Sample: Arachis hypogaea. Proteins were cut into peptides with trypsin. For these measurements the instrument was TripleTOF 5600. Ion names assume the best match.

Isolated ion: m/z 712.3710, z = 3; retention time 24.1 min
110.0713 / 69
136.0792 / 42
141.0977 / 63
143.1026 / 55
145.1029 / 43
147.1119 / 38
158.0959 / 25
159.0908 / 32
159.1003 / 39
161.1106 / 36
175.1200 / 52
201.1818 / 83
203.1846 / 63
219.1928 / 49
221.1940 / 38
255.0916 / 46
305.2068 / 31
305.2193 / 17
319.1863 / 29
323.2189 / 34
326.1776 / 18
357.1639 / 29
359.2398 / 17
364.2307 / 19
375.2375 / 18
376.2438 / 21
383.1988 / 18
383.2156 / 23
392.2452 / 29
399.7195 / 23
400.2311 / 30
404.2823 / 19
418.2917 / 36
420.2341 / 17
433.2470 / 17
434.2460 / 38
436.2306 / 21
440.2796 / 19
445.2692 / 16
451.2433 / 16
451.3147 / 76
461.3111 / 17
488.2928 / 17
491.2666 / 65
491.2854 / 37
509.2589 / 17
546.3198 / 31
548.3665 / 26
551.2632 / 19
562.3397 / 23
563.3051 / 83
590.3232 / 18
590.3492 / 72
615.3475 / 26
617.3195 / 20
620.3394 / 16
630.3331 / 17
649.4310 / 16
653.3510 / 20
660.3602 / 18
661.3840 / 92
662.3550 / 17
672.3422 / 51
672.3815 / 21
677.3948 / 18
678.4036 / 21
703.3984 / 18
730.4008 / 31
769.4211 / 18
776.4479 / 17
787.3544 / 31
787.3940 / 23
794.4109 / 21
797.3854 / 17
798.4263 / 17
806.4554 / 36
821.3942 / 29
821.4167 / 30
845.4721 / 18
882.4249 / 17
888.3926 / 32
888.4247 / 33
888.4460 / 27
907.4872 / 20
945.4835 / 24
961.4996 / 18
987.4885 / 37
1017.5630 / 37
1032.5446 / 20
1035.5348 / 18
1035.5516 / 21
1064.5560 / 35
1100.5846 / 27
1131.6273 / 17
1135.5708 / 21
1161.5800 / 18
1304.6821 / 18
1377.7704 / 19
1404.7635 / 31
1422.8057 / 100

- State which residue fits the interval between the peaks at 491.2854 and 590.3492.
  The difference is 99.0638, which corresponds to valine (V), residue mass 99.0684.

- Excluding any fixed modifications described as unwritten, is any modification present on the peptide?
  Yes, as follows: an iTRAQ 8-plex tag on the N-terminus and carbamidomethylation on C5.

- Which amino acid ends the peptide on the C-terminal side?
  R, that is, arginine.

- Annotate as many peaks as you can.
  175.1200 y1+ +R | 400.2311 y4+ +GPA | 672.3422 y8+ | 888.4247 y10+ +TD | 987.4885 y11+ +V | 1100.5846 y12+ +I | 491.2854 b2+ +[+304.2054]-AD | 590.3492 b3+ +V | 661.3840 b4+ +A | 821.4167 b5+ +C[+57.0215] | 1035.5516 b7+ +LT | 326.1776 y3-NH3+ | 383.1988 y4-NH3+

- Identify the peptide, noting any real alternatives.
  [+304.2054]-ADVAC[+57.0215]LTIVTDGGSAGPAR
Estimated confidence: confident
Other possibilities: none found

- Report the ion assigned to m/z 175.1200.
  At m/z 175.1200: y1+, corresponding to the last residue (R), charge 1+.

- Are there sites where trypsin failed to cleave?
  No site was missed.

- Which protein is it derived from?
  Peptidase A1 domain-containing protein (Ahy_A06g028668, A0A445CRD5), residues 416 to 434.

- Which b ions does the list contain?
  b2, b3, b4, b5 and b7.